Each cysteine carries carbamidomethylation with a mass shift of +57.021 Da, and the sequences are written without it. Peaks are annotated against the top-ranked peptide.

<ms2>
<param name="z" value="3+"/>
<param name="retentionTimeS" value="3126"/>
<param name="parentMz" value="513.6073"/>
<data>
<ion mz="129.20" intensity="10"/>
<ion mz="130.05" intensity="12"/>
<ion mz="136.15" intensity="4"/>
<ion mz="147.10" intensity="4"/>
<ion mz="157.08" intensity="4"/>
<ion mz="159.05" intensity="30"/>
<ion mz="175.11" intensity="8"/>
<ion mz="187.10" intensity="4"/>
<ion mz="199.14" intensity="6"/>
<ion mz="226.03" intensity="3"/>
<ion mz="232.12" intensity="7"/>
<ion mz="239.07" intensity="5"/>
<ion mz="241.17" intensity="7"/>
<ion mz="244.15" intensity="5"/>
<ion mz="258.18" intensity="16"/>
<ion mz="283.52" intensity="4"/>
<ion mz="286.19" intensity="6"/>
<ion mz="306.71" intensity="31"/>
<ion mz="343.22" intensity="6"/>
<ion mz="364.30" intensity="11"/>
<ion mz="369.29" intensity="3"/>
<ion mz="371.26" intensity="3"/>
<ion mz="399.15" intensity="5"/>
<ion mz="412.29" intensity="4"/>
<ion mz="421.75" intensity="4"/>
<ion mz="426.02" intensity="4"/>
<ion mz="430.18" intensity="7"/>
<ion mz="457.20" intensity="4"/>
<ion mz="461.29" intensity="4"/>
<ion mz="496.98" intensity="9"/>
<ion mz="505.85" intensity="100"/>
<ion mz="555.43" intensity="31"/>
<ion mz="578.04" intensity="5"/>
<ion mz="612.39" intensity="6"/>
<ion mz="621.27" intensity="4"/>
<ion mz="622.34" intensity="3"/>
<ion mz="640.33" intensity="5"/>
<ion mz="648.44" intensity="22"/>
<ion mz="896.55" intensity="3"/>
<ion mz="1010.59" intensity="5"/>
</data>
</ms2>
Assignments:
y1 +R	175.11
y3 +PA	343.22
y5 +LR	612.39
y5²⁺	306.71
y6²⁺ +D	364.30
y7²⁺ +D	421.75
y8²⁺ +A	457.20
y9 +P	1010.59
y9²⁺	505.85
y10²⁺ +V	555.43
y11²⁺ +W	648.44
b3 +SGV	244.15
b4 +W	430.18
y1-H2O	157.08
y9-H2O²⁺	496.98
b3-H2O	226.03
b4-H2O	412.29
imm(W)	159.05
Leading candidate: SGVWVPADDLRPAR
Conf.: 99%
Chemical formula: C68H107N21O20 | Monoisotopic mass: 1537.8001 Da | Precursor mass error: -0.0 ppm | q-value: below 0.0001 | Protein's organism: Mycolicibacterium smegmatis | Measured neutral mass: 1537.800 Da | Stretches of unproven order: S1-V3, L10-R11, P12-A13

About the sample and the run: The sample analysed here came from Mycolicibacterium smegmatis. Experimental condition: material: whole cells; medium: Middlebrook 7H9; time: mid-exponential phase (OD600 0.8); genotype: nagA deletion mutant. enzyme=trypsin. Mass spectrometer used: Orbitrap Fusion. Fragment tolerance: 0.5 m/z.